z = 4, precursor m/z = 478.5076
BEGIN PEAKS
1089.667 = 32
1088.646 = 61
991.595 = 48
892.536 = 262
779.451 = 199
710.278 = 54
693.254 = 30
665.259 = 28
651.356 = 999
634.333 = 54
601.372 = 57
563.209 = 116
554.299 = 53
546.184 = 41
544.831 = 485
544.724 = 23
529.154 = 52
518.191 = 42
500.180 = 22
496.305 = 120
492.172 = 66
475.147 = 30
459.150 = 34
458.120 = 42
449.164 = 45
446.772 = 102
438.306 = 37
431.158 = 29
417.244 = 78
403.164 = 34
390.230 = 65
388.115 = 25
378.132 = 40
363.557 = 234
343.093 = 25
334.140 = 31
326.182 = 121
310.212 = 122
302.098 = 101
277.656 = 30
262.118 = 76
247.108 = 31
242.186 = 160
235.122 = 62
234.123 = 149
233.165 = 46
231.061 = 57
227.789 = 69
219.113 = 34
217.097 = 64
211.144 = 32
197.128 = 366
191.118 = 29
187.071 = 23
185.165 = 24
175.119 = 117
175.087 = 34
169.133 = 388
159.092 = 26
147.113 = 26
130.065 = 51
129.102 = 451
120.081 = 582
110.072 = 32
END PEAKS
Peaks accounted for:
m/z 175.12: y1 +R
m/z 417.24: y3 +LE
m/z 554.30: y4 +H
m/z 277.66: y4^2
m/z 651.36: y5 +P
m/z 326.18: y5^2
m/z 779.45: y6 +K
m/z 390.23: y6^2
m/z 892.54: y7 +L
m/z 446.77: y7^2
m/z 991.60: y8 +V
m/z 496.31: y8^2
m/z 1088.65: y9 +P
m/z 544.83: y9^2
m/z 363.56: y9^3
m/z 601.37: y10^2 +L
m/z 262.12: b2 +NF
m/z 492.17: b4 +DD
m/z 563.21: b5 +A
m/z 710.28: b6 +F
m/z 634.33: y5-NH3
m/z 475.15: b4-NH3
m/z 546.18: b5-NH3
m/z 693.25: b6-NH3
m/z 234.12: a2
m/z 169.13: int PV-CO
m/z 187.07: int DA
m/z 191.12: int AF-CO
m/z 197.13: int PV
m/z 211.14: int LP
m/z 219.11: int AF
m/z 231.06: int DD
m/z 242.19: int LK
m/z 302.10: int DDA
m/z 310.21: int LPV
m/z 334.14: int DAF
m/z 378.13: int FDD
m/z 438.31: int PVLK
m/z 449.16: int FDDA
m/z 110.07: imm H
m/z 120.08: imm F
Best hit: NFDDAFLPVLKPHLER (prob. 99%)
Modified residues: none
Formula: C89H135N23O24
Calculated mass: 1910.0050 Da
From protein: Proteasome activator complex subunit 4 (Psme4, Q5SSW2)
Residues: 1351-1366
Order not fixed by the main ion series: N1-F2, L14-E15

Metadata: The analysed material came from Mus musculus. Proteins were proteolysed with trypsin. The instrument in this experiment was Orbitrap Exploris 480; ions were fragmented by HCD.